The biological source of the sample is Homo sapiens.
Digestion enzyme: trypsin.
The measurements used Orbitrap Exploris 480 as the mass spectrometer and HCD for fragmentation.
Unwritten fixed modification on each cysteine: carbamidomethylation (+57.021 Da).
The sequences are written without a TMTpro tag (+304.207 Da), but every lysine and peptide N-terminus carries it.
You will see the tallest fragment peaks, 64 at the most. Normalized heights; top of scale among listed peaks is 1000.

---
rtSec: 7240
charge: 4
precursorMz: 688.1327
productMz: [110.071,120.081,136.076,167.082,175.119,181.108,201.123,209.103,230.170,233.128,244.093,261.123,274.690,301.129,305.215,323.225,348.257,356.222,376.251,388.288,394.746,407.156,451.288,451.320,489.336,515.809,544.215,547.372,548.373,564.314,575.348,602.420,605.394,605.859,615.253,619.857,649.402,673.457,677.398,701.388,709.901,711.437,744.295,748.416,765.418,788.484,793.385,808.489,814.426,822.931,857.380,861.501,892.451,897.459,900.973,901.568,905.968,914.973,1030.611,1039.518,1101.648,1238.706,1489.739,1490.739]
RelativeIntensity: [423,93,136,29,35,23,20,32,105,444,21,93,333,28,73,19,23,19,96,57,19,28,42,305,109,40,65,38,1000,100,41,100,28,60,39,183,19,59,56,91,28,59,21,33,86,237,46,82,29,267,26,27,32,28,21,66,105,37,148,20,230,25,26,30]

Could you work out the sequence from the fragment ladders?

The precursor at m/z 688.1327 with charge 4+ has a neutral mass of 2748.502 Da.

The y ions, taken from the C-terminus, build up from water plus a proton (19.018):
y1 451.320: +432.302 = K(+304.21)
y2 548.373: +97.053 = P
y3 711.437: +163.064 = Y
y4 808.489: +97.052 = P
Delta mass, final y ion to intact peptide (MH+): 1941.02 = a stretch that the mass alone does not identify

b series, read from the N-terminus, starting from a proton (1.007):
b1 376.251: +375.244 = A with the terminal +304.21
b2 489.336: +113.085 = L/I
b3 602.420: +113.084 = L/I
b4 673.457: +71.037 = A
b5 788.484: +115.027 = D
b6 901.568: +113.084 = L/I
b7 1030.611: +129.043 = E
b8 1101.648: +71.037 = A
b9 1238.706: +137.058 = H

Joining the ladders at b 1238.706 and y 808.489: 703.32 = a stretch that the mass alone does not identify

These steps get as far as ALLADLEAH(703.32 Da)PYPK, leaving the gaps open. L is written for L/I.

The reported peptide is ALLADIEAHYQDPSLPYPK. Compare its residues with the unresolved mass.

- YQDPSL: calculated 703.318, observed 703.32
Its calculated mass is 2748.498 Da, and the precursor gives 2748.502.

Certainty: almost certain, 99%
Peak annotations: 548.373 is y2, 233.128 is internal PY-CO, 110.071 is immonium H, 274.690 is y2²⁺, 451.320 is y1, 822.931 is b12²⁺, 788.484 is b5, 1101.648 is b8, 619.857 is b9²⁺, 1030.611 is b7, 136.076 is immonium Y, 489.336 is b2, 905.968 is b14-H2O²⁺, 602.420 is b3, 376.251 is b1, 261.123 is internal PY, 701.388 is b10²⁺, 765.418 is b11²⁺, 808.489 is y4, 305.215 is whole tag, 901.568 is b6, 544.215 is internal HYQD, 711.437 is y3, 673.457 is b4, 914.973 is b14²⁺, 209.103 is internal AH, 814.426 is b12-NH3²⁺, 301.129 is internal HY, 407.156 is internal YQD, 1238.706 is b9, 181.108 is internal AH-CO, 348.257 is a1, 244.093 is internal QD, 201.123 is internal SL, 356.222 is y3²⁺